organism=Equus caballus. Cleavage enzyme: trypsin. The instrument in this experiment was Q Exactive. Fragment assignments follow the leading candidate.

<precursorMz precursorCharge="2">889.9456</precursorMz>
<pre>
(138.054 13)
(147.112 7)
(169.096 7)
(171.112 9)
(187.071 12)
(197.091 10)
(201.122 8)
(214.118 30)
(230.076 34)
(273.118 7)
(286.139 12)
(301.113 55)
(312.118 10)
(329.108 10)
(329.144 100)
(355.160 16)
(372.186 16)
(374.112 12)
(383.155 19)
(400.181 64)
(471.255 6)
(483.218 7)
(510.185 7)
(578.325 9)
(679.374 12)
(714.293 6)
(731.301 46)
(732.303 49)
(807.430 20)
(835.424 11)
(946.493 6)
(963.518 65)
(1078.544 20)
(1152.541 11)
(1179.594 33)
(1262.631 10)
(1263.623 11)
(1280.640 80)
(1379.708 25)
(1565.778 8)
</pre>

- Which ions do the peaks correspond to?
  147.11  y1
578.33  y5
679.37  y6
807.43  y7
963.52  y9
1078.54  y10
1179.59  y11
1280.64  y12
1379.71  y13
1565.78  y15
214.12  b2
329.14  b3
400.18  b4
946.49  y9-NH3
1262.63  y12-H2O
1263.62  y12-NH3
197.09  b2-NH3
312.12  b3-NH3
383.16  b4-NH3
372.19  a4
171.11  int AV
187.07  int DA
201.12  int VT
230.08  int ND
286.14  int DAV
301.11  int NDA

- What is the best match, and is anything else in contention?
  VNDAVTTDGVQTTRSSK (0.99)

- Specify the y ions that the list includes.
  y1, y5, y6, y7, y9, y10, y11, y12, y13 and y15.

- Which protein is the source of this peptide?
  Immmunoglobulin lambda light chain variable region (IGL, A0A0A1E6N5), residues 175 to 191; the same sequence is also encoded elsewhere (other genes: 2).

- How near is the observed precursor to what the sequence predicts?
  The error is -2.2 ppm relative to the theoretical m/z of 889.9476.

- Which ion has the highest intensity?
  The peak at m/z 329.144 is assigned to b3, which represents the first 3 residues (VND), charge 1+.